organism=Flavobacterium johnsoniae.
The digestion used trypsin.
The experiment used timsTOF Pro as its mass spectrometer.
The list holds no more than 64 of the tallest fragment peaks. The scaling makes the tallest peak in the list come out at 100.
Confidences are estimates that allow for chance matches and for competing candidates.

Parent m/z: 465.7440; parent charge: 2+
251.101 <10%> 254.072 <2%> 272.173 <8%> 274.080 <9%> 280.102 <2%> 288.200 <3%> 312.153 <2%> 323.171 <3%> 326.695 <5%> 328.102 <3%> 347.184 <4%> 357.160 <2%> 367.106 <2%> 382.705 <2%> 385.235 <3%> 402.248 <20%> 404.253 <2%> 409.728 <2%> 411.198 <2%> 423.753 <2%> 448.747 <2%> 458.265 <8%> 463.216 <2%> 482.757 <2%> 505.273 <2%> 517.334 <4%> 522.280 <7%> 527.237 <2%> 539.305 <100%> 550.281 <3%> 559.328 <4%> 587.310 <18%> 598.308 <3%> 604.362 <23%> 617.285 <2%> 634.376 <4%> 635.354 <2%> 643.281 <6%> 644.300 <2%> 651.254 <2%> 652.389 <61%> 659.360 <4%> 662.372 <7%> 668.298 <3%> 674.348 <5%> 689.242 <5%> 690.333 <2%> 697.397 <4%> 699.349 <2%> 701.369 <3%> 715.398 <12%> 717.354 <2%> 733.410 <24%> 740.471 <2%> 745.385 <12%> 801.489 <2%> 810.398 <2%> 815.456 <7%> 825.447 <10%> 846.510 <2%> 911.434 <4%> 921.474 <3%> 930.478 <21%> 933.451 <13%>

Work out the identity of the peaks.
y2 +LR 288.20 | y3 +N 402.25 | y4 +H 539.31 | y5 +I 652.39 | y5^2 326.70 | y6 +Y 815.46 | b5 643.28 | y4-NH3 522.28 | y5-NH3 635.35 | a2 251.10 | parent 930.48

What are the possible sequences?
DYIHNLR
Confidence: 99%
Other contenders: none

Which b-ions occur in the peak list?
b5.

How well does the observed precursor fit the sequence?
Taking 465.7432 as the calculated m/z, the error equals +1.6 ppm.

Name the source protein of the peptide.
Transcriptional regulator, AraC family (SAMN05444388_103168, A0A1M5KQ39), residues 223 to 229; number of other genes with the same peptide: 1.